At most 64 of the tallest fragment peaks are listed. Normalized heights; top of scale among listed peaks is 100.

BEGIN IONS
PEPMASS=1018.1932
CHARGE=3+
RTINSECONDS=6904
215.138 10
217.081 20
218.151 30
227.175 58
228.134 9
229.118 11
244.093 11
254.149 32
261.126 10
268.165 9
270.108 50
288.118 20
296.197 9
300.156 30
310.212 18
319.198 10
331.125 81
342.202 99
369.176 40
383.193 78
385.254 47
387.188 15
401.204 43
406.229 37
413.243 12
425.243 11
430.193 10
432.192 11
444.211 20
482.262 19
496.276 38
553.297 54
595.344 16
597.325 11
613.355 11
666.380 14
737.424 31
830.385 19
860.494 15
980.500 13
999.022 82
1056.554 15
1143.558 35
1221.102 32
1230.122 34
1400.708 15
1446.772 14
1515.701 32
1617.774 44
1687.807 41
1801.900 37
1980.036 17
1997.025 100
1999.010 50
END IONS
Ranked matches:
1. ILDATVSENLPVLATDEKYNEAIFSTAK [0.99]
Modifications: none; Monoisotopic mass: 3051.5652 Da; Error: -2.4 ppm; Intensity explained: 65%; Backbone bonds with an ion: 15 of 27; Observed mass: 3051.558 Da; Order taken from the database: T5-V6, S7-L10, P11-L13, A14-D16, E17-K18, N20-E21, A27-K28
Peak annotations:
* 217.081 = int(SE)
* 218.151 = y(2)
* 227.175 = b(2)
* 228.134 = int(NL)
* 229.118 = int(LD)
* 244.093 = int(EN)
* 270.108 = int(DAT-H2O)
* 288.118 = int(DAT)
* 300.156 = int(LDA)
* 310.212 = int(LPV)
* 319.198 = y(3)
* 331.125 = int(SEN)
* 342.202 = b(3)
* 387.188 = int(DATV)
* 401.204 = int(LDAT)
* 406.229 = y(4)
* 413.243 = b(4)
* 430.193 = int(VSEN)
* 444.211 = int(SENL)
* 496.276 = b(5)-H2O
* 553.297 = y(5)
* 595.344 = b(6)-H2O
* 597.325 = int(PVLATD)
* 613.355 = b(6)
* 666.380 = y(6)
* 737.424 = y(7)
* 980.500 = y(9)
* 999.022 = y(18) 2+
* 1056.554 = b(10)
* 1143.558 = y(10)
* 1400.708 = y(12)
* 1687.807 = y(15)
* 1997.025 = y(18)

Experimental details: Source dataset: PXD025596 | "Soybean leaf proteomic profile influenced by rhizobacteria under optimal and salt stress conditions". Sampled organism(s): Glycine max. Experimental condition: material: leaf; setting: growth chamber, vermiculite; time: 28 days after planting. The peptides result from digestion with trypsin. The instrument in this experiment was Q Exactive HF.